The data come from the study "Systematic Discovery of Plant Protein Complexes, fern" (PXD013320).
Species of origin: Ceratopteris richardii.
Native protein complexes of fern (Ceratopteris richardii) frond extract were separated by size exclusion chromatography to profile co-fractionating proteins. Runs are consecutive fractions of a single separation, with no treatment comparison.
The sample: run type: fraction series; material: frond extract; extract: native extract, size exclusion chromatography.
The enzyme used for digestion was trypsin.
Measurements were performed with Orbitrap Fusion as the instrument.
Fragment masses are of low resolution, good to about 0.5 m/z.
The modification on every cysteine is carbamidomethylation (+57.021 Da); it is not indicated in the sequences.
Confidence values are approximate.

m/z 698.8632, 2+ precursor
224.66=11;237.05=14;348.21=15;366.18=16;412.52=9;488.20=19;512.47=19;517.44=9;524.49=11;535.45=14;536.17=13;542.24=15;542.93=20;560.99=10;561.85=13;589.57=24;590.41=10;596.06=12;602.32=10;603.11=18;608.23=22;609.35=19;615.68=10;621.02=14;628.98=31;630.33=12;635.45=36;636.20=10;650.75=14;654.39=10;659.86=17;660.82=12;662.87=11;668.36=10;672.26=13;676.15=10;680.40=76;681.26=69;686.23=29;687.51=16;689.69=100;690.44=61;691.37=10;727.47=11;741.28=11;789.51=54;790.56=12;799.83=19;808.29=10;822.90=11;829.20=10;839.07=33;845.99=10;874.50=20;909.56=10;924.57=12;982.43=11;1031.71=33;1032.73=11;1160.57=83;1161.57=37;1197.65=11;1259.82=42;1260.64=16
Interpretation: HVEELSLTANQR [0.99]
PTMs: none
Molecular formula: C58H97N19O21
Precursor mass error: +0.9 ppm
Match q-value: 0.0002
Measured neutral mass: 1395.712 Da
Residues the ladder does not order: E4-L5, S6-L7, A9-R12
Interpreted peaks:
| m/z | ion |
|---|---|
| 237.05 | b2 |
| 348.21 | b3-18 |
| 366.18 | b3 |
| 488.20 | y4 |
| 589.57 | y5 |
| 608.23 | b5 |
| 630.33 | y11^2 |
| 689.69 | precursor-18^2 |
| 789.51 | y7 |
| 790.56 | y7 isotope |
| 808.29 | b7 |
| 909.56 | b8 |
| 1031.71 | y9 |
| 1032.73 | y9 isotope |
| 1160.57 | y10 |
| 1161.57 | y10 isotope |
| 1259.82 | y11 |
| 1260.64 | y11 isotope |